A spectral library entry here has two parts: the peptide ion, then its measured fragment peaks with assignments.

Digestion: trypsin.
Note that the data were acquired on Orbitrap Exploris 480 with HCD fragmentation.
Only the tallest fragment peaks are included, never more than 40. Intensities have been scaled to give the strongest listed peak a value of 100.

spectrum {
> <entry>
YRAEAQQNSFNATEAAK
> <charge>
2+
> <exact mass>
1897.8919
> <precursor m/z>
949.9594
|Peak m/z|norm. int. [%]|annotation|
|---|---|---|
|105.552|68||
|105.608|93||
|105.663|43||
|129.102|80|y1-H2O|
|130.086|22|y1-NH3|
|147.113|58|y1|
|218.150|56|y2|
|289.187|70|y3|
|418.230|27|y4|
|519.277|27|y5|
|520.253|21|b4|
|590.314|18|y6|
|690.819|27|b12++|
|704.359|18|y7|
|719.346|25|b6|
|732.336|17|b13-H2O++|
|732.834|20|b13-NH3++|
|796.861|19|b14-H2O++|
|797.358|25|b14-NH3++|
|805.863|16|b14++|
|832.875|19|b15-NH3++|
|841.382|20|b15++|
|841.884|25|b15++ isotope|
|847.405|22|b7|
|940.952|45|p-H2O++|
|941.448|100|p-NH3++|
|961.451|23|b8|
|1023.214|18||
|1023.467|39||
|1023.723|43||
|1195.553|26|b10|
|1309.594|26|b11|
|1364.283|23||
|1364.628|24||
|1380.641|34|b12|
|1481.680|21|b13|
|1610.727|40|b14|
|1681.769|26|b15|
|1752.806|24|b16|
|1753.786|29||
}
Assignment confidence: 0.99

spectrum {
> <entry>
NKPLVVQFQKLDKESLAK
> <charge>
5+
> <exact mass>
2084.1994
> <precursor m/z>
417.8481
|Peak m/z|norm. int. [%]|annotation|
|---|---|---|
|101.071|14|Imm-Q|
|117.103|19||
|120.081|50|Imm-F|
|129.102|52|y1-H2O|
|130.087|17|y1-NH3|
|136.076|10||
|143.118|26||
|147.113|27|y1|
|171.113|27||
|171.149|18||
|183.628|10||
|213.147|30||
|218.151|13|y2|
|226.119|10|b2-NH3|
|228.135|26|VQ internal|
|231.114|12||
|243.146|11|b2|
|332.674|15||
|436.254|38|y11+++|
|453.283|70|b4|
|472.934|47||
|473.264|100||
|474.744|21||
|478.937|11|y12+++|
|479.273|12|y12+++ isotope|
|500.281|14||
|511.960|51|y13+++|
|516.310|14|y9++|
|523.946|11||
|548.279|35||
|551.255|40||
|552.350|23|b5|
|571.828|12|y10-NH3++|
|653.873|73|y11++|
|664.342|32||
|708.896|14|y12-H2O++|
|709.391|39|y12-NH3++|
|717.903|30|y12++|
|735.380|13||
|903.515|10|y8|
}
Assignment confidence: 0.99